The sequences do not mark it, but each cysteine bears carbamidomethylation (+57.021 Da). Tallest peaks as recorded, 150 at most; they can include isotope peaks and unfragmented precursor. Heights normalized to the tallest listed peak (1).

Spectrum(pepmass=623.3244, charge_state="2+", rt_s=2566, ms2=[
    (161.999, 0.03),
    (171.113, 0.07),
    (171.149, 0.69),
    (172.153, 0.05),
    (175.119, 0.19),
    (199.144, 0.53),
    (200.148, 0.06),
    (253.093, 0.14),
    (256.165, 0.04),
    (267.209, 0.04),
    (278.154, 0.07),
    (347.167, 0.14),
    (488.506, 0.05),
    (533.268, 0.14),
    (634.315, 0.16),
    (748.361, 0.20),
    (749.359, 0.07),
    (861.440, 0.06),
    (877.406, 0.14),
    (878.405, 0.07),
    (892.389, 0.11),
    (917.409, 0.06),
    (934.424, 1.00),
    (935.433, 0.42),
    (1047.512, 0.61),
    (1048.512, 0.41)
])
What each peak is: none
Potential peptides: no peptide assigned
Measured neutral mass: 1244.634 Da

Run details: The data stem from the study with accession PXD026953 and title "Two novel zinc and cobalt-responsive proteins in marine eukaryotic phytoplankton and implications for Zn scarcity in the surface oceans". Conditions of this sample: organism: Thalassiosira pseudonana; strain: CCMP1335; material: whole cells; treatment: cobalt added (no zinc); time: log phase; medium: EDTA-buffered trace metal seawater medium. The enzyme used for digestion was trypsin. Source instrument: Q Exactive.